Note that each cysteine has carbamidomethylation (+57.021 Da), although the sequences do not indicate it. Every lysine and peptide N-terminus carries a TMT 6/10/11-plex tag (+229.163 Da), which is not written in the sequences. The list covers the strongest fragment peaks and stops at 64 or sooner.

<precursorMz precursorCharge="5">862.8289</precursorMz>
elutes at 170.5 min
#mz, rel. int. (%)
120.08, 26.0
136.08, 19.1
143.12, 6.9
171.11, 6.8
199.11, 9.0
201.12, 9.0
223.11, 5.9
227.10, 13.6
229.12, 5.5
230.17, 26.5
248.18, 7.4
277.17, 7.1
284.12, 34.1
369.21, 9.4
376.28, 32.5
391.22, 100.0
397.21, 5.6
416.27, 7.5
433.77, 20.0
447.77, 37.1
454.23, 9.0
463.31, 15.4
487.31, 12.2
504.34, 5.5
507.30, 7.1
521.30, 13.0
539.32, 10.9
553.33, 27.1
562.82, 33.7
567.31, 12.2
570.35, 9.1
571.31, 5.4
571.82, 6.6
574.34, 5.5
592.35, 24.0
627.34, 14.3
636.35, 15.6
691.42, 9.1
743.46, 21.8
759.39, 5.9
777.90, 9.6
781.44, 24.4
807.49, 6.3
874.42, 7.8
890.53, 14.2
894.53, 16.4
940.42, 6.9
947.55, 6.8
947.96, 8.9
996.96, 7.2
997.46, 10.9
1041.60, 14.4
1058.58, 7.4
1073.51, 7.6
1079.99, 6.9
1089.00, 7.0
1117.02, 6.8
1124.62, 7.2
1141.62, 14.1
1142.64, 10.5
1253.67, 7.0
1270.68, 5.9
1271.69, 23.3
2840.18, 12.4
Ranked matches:
#1 VSHIDLFTEPEGLGILSSYFDDTEEM(ox)QGFGVM(ox)QK (90%)
Elemental formula: C186[13C]8H295N41[15N]2O63S2
Calculated monoisotopic mass: 4309.0852 Da
Error: +5.3 ppm
Bond coverage: 10 of 33
Protein's organism: Homo sapiens
Neutral mass: 4309.108 Da
Residues the ladder does not order: V1-S2, I4-D5, P10-G12, L13-M32
Fragment assignments:
imm. F	120.08
imm. Y	136.08
internal-GL-CO	143.12
internal-GL	171.11
internal-EP-CO	199.11
internal-LS	201.12
internal-EP	227.10
internal-ID	229.12
tag ion	230.17
b3++	277.17
internal-PEG	284.12
y1	376.28
b5++	391.22
internal-PEGL	397.21
b2	416.27
b6++	447.77
internal-PEGLG	454.23
y2-NH3	487.31
y2	504.34
b7++	521.30
b3	553.33
b8-H2O++	562.82
internal-PEGLGI	567.31
b8++	571.82
b9-H2O++	627.34
b9++	636.35
y5-CH4SO	743.46
b12++	777.90
b5	781.44
y6-CH4SO	890.53
b6	894.53
y7-CH4SO	947.55
b7	1041.60
b8-H2O	1124.62
b8	1142.64
b9-H2O	1253.67
b9	1271.69

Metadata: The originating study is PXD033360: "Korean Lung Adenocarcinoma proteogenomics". In terms of species, the sample is from Homo sapiens. Conditions of this sample: material: lung tissue; clinical group: never-smoker lung adenocarcinoma without EGFR or ALK alteration; extract: tryptic peptides, high-pH reversed-phase fraction, global proteome; fraction: 21. Proteins were cut into peptides with trypsin. Acquisition details: instrument Q Exactive, fragmentation HCD.